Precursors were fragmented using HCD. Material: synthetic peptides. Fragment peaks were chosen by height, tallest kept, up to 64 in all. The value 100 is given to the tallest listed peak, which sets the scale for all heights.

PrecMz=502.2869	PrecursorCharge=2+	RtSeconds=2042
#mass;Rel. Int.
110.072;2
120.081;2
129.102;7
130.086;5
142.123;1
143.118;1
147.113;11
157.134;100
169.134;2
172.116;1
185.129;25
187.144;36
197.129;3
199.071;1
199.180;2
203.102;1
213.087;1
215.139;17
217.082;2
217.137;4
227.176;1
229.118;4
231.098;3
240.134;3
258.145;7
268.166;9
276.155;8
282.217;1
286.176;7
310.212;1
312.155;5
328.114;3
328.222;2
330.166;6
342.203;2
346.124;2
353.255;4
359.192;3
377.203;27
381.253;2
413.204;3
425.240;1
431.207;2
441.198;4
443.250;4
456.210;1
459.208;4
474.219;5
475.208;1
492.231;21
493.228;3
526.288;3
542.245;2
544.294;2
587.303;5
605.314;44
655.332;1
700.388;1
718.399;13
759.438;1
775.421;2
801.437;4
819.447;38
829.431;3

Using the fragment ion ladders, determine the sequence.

The precursor at m/z 502.2869, charge 2+, has a neutral mass of 1002.559 Da.

Take water plus a proton (19.018) as the start and read the y series from the C-terminus:
y1 147.113: +128.095 = K
y2 276.155: +129.042 = E
y3 377.203: +101.048 = T
y4 492.231: +115.028 = D
y5 605.314: +113.083 = L/I
y6 718.399: +113.085 = L/I
y7 819.447: +101.048 = T
Gap between the last y ion and the whole peptide (MH+): 184.12 = a gap, perhaps A + L/I

Take a proton (1.007) as the start and read the b series from the N-terminus:
b2 185.129: +184.122 = a gap, perhaps A + L/I
b3 286.176: +101.047 = T

Partial sequence: (184.122 Da)TLLDTEK. Leu and Ile weigh the same, so both are written L.

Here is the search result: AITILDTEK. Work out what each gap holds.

Gap 184.122 -> AI (184.121)
Calculated mass 1002.560 Da; observed 1002.559 Da.

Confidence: 0.99
Peak annotations: {"129.102": "y1-18", "130.086": "y1-17", "147.113": "y1", "157.134": "a2", "185.129": "b2", "187.144": "internal IT-28", "197.129": "internal IT-18", "199.071": "internal DT-18", "199.180": "internal IL-28", "203.102": "internal TE-28", "213.087": "internal TE-18", "215.139": "internal IT", "217.082": "internal DT", "227.176": "internal IL", "229.118": "internal LD", "231.098": "internal TE", "258.145": "y2-18", "268.166": "b3-18", "276.155": "y2", "286.176": "b3", "310.212": "internal ITI-18", "312.155": "internal LDT-18", "328.114": "internal DTE-18", "328.222": "internal ITI", "330.166": "internal LDT", "342.203": "internal ILD", "346.124": "internal DTE", "359.192": "y3-18", "377.203": "y3", "381.253": "b4-18", "443.250": "internal TILD", "459.208": "internal LDTE", "474.219": "y4-18", "475.208": "y4-17", "492.231": "y4", "587.303": "y5-18", "605.314": "y5", "700.388": "y6-18", "718.399": "y6", "801.437": "y7-18", "819.447": "y7"}